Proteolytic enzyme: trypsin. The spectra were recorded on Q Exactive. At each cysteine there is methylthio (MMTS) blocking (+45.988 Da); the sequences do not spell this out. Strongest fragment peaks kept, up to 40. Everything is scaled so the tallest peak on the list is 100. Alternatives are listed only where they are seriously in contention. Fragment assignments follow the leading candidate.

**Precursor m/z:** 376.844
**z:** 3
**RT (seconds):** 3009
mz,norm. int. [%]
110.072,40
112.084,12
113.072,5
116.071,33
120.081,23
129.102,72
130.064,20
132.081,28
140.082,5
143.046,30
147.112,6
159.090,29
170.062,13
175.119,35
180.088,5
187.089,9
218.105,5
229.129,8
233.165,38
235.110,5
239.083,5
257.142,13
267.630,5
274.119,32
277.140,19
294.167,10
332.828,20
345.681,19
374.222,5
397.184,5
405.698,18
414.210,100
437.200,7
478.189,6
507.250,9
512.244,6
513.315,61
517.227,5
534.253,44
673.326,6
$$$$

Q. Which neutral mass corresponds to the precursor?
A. Applying (m/z − 1.00728) × 3 yields 1127.510 Da.

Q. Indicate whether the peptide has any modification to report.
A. None to report.

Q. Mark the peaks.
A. 175.119 y1, 437.200 y3, 534.253 y4, 267.630 y4²⁺, 345.681 y5²⁺, 414.210 y6²⁺, 507.250 y7²⁺, 517.227 y4-NH3, 673.326 y5-NH3, 405.698 y6-NH3²⁺, 274.119 a2, 294.167 int HR, 110.072 immonium H, 159.090 immonium W

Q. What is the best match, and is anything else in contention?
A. DWHRPCLR (99%)

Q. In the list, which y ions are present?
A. y1, y3, y4, y5, y6 and y7.